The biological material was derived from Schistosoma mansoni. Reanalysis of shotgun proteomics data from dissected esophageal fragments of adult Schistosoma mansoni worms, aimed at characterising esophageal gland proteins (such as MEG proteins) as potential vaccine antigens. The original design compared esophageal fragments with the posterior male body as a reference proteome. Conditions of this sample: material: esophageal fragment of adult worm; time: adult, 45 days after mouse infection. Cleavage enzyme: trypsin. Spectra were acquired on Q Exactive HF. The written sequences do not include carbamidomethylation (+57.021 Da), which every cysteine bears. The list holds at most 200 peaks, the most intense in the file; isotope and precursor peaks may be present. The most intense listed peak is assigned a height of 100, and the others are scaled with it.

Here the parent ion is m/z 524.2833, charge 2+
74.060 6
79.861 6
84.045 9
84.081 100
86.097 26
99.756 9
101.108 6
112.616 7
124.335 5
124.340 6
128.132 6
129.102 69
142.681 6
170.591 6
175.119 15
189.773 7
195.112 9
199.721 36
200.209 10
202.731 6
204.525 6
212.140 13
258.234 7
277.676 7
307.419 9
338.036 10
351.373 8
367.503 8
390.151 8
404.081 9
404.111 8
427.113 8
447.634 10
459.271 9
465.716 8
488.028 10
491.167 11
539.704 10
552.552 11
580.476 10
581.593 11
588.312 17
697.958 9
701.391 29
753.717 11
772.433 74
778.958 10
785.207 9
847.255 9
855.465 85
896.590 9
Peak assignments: [(175.119, "y1"), (459.271, "y4"), (588.312, "y5"), (701.391, "y6"), (772.433, "y7"), (855.465, "y8-CH4SO"), (212.140, "b2-CH4SO"), (101.108, "a1"), (84.045, "immonium E-H2O"), (84.081, "immonium K-NH3"), (86.097, "immonium L/I")]
Peptide call: KM[Oxidation]ALEVGQR
Reliability: 0.99
Other contenders: none in contention
Modified residues: oxidation on M2 | Elemental formula: C43H78N14O14S | Error: -2.1 ppm | Backbone bonds with an ion: 5 of 8 | Protein: Elongation factor Tu (G4V780) | Species: Schistosoma mansoni | Observed mass: 1046.552 Da | Order not shown by the fragments: K1-M2, V6-Q8